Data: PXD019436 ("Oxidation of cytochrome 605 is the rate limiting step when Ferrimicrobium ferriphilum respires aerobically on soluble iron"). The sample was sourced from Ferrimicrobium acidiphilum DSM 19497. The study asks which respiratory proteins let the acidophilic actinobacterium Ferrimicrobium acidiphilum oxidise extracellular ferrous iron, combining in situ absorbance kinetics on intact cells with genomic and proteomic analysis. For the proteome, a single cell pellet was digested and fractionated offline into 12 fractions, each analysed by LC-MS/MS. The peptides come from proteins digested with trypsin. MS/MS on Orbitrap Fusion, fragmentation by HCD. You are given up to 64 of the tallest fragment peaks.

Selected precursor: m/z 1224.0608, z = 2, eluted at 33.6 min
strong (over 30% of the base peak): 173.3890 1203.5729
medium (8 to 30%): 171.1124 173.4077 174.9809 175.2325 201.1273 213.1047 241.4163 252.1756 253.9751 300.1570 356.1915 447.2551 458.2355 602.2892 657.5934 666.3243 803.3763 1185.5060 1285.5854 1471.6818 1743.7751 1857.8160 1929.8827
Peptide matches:
1. NLQYANGNTSVTQEMDAYASAAK | 90%
Modifications: none | Calculated mass: 2446.1071 Da | Error: -0.0 ppm | Share of listed intensity explained: 26% | Bond coverage: 6 of 22 | Peptide ends: one end was not made by the enzyme | Residues the ladder does not order: N1-Q3, Y4-A5, G7-T9, S10-V11, T12-Y18, A19-K23
Fragment annotation: 201.1273 is y2-NH3; 356.1915 is b3; 447.2551 is y5; 1285.5854 is y12; 1471.6818 is y14; 1743.7751 is y17; 1857.8160 is y18